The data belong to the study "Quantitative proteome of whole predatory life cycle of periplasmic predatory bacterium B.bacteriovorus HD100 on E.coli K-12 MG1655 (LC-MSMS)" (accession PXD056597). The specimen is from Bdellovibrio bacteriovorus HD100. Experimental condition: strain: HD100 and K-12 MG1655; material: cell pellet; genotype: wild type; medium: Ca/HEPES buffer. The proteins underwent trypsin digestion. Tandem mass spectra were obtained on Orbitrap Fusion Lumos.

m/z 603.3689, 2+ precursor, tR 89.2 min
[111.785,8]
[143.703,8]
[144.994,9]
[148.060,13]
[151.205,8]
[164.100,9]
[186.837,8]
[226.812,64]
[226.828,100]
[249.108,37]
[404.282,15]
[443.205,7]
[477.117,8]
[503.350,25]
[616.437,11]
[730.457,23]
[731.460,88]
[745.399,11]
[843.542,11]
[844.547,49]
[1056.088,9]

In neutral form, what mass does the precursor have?
Result 1204.723 Da; calc: (m/z − 1.00728) × 2.

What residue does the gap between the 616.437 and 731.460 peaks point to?
They sit 115.023 apart, and that matches aspartate (D) (residue mass 115.027).

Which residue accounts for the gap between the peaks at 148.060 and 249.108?
The two peaks differ by 101.048; this matches threonine (T), residue mass 101.048.

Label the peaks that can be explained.
b4 (731.460), b5 (844.547), y2 (249.108), b2 (503.350), b1 (404.282), y1 (148.060), b3 (616.437)

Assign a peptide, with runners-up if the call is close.
1. [+304.2071]-VVIDLITE (confidence 99%)

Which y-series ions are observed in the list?
y1 and y2.

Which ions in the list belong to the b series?
b1, b2, b3, b4 and b5.

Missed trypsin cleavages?
No.